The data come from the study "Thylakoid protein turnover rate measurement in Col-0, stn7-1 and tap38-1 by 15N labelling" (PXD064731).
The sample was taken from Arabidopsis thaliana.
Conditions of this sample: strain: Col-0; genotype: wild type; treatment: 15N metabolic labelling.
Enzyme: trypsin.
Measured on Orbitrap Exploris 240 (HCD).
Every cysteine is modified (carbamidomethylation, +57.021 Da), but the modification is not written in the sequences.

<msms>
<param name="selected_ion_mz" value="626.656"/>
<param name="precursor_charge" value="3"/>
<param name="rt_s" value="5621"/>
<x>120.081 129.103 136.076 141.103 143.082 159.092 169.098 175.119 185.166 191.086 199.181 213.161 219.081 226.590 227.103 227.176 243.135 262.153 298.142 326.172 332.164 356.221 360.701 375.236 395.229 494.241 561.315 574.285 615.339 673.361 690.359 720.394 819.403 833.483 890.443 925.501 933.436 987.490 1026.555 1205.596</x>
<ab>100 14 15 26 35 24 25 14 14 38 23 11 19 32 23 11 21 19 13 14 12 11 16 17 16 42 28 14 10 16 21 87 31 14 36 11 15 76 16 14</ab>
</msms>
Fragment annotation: 175.119: y1, 262.153: y2, 375.236: y3, 561.315: y4, 690.359: y5, 819.403: y6, 890.443: y7, 987.490: y8, 1205.596: y10, 219.081: b2, 332.164: b3, 574.285: b5, 673.361: b6, 191.086: a2, 141.103: internal AP-CO, 169.098: internal AP, 185.166: internal LV-CO, 213.161: internal LV, 243.135: internal LE, 298.142: internal PAE, 356.221: internal LEL, 120.081: imm(F), 159.092: imm(W)
Peptide: SMLELVFAPAEEWISR
Probability correct: 0.99
Close rivals: none
PTMs: none | Formula: C86H132N20O25S | Monoisotopic mass: 1876.9393 Da | Share of listed intensity explained: 60%
Probably co-isolated: WAM[Oxidation]LGVAGMLLPEVFTK (3+), giving 395.229: y3, 720.394: y6, 833.483: y7, 933.436: b9